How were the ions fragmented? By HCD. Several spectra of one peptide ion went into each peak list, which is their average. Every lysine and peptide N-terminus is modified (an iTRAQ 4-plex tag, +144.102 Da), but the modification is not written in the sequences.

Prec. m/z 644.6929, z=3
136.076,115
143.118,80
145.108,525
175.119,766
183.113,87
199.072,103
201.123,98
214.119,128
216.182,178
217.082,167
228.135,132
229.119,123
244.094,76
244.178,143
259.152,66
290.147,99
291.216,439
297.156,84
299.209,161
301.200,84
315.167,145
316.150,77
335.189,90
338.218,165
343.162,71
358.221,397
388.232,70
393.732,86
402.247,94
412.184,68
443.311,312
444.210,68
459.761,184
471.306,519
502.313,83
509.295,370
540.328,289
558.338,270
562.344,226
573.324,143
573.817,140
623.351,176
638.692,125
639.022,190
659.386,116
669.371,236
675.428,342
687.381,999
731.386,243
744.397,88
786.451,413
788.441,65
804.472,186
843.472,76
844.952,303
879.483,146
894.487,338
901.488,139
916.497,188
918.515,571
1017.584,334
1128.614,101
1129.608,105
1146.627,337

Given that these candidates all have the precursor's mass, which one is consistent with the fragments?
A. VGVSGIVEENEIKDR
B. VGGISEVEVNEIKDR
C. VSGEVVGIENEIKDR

Pick B, VGGISEVEVNEIKDR. Ion matches (b and y): 13 for A, 24 for B and 13 for C.

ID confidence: secure
Assignments: 687.381 (b6+), 175.119 (y1+), 918.515 (y6+), 145.108 (tag ion), 471.306 (b4+), 786.451 (b7+), 358.221 (b3+), 509.295 (y7++), 675.428 (y4+), 1146.627 (y8+), 1017.584 (y7+), 443.311 (a4+), 844.952 (y14++), 540.328 (b5-H2O+), 558.338 (b5+), 731.386 (y11++), 669.371 (b6-H2O+), 562.344 (y3+), 639.022 (prec-NH3+++), 804.472 (y5+), 459.761 (y6++), 216.182 (a1+), 623.351 (y9++), 217.082 (int(SE)), 338.218 (y4++), 879.483 (b14++), 315.167 (int(GGIS)), 244.178 (b1+), 573.817 (y8++), 901.488 (y6-NH3+), 228.135 (int(GGI)), 214.119 (int(VN)), 638.692 (prec-H2O+++), 229.119 (int(EV)), 659.386 (a6+), 1129.608 (y8-NH3+), 199.072 (int(SE-H2O)), 1128.614 (b10+), 290.147 (y2+), 201.123 (int(IS)), 183.113 (int(IS-H2O)), 393.732 (y5-H2O++), 301.200 (b2+), 316.150 (int(SEV)), 244.094 (int(NE)), 343.162 (int(EVN)), 388.232 (int(KD))